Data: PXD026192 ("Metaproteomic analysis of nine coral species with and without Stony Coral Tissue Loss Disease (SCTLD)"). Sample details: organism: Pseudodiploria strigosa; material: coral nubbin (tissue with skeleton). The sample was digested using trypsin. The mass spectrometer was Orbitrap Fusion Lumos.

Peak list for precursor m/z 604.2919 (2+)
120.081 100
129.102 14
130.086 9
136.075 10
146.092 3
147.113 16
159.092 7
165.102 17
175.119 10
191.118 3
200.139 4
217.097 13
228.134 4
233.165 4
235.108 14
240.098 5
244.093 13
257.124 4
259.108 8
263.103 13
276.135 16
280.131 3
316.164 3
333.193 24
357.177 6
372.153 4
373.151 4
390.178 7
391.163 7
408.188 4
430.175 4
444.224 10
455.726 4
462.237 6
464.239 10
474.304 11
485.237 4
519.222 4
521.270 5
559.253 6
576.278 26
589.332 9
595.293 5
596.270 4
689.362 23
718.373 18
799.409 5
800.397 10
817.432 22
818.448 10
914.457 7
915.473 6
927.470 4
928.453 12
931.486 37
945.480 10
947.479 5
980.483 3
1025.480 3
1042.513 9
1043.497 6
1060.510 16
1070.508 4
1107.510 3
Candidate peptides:
#1 FDQQINEWK (99%)
Modifications: none
Elemental formula: C55H78N14O17
Theoretical neutral mass: 1206.5669 Da
Precursor mass error: +1.9 ppm
Bonds covered: 8 of 8
Precursor neutral mass: 1206.569 Da
Residues whose order the peaks leave open: none
Fragment assignments: 147.113 is y1 | 333.193 is y2 | 462.237 is y3 | 576.278 is y4 | 689.362 is y5 | 817.432 is y6 | 945.480 is y7 | 1060.510 is y8 | 263.103 is b2 | 391.163 is b3 | 519.222 is b4 | 129.102 is y1-H2O | 130.086 is y1-NH3 | 316.164 is y2-NH3 | 444.224 is y3-H2O | 559.253 is y4-NH3 | 280.131 is y4-NH3^2 | 799.409 is y6-H2O | 800.397 is y6-NH3 | 927.470 is y7-H2O | 928.453 is y7-NH3 | 464.239 is y7-H2O^2 | 373.151 is b3-H2O | 235.108 is a2 | 595.293 is parent-H2O^2 | 200.139 is IN-CO internal | 228.134 is IN internal | 244.093 is DQ internal | 257.124 is QQ internal | 357.177 is INE internal | 372.153 is DQQ internal | 430.175 is NEW internal | 485.237 is DQQI internal | 120.081 is Imm-F | 159.092 is Imm-W